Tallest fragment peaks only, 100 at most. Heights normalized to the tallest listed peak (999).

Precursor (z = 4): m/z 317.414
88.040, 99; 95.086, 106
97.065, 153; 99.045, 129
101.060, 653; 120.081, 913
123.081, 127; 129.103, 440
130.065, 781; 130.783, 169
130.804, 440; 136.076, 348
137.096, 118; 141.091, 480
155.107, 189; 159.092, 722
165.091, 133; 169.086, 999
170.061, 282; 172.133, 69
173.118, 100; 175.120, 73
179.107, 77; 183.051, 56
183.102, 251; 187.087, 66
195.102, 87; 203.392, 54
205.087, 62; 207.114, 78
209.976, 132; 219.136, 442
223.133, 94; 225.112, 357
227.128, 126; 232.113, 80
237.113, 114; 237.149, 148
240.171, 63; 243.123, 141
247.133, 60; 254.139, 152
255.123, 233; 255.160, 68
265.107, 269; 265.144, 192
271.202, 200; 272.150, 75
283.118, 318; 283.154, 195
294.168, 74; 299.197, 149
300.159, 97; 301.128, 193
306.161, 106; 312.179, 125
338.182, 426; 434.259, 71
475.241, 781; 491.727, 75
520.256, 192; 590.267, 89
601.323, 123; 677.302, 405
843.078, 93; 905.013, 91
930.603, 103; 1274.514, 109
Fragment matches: y2 +RY at 338.182, y3 +H at 475.241, y4 +D at 590.267, y5 +S at 677.302, b2²⁺ +KK at 129.103, b2-NH3 at 240.171, imm(D) at 88.040, imm(F) at 120.081, imm(Y) at 136.076, imm(W) at 159.092
Match: KKWFSDHRY
Posterior probability: 99%
Lower-ranked matches: -
Modifications: none | Taxon: Homo sapiens | Neutral mass: 1265.627 Da

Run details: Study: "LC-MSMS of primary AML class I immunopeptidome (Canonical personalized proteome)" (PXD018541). Sample source (organism): Homo sapiens. The experiment did not involve protease digestion of the sample. The mass spectrometer was Q Exactive HF.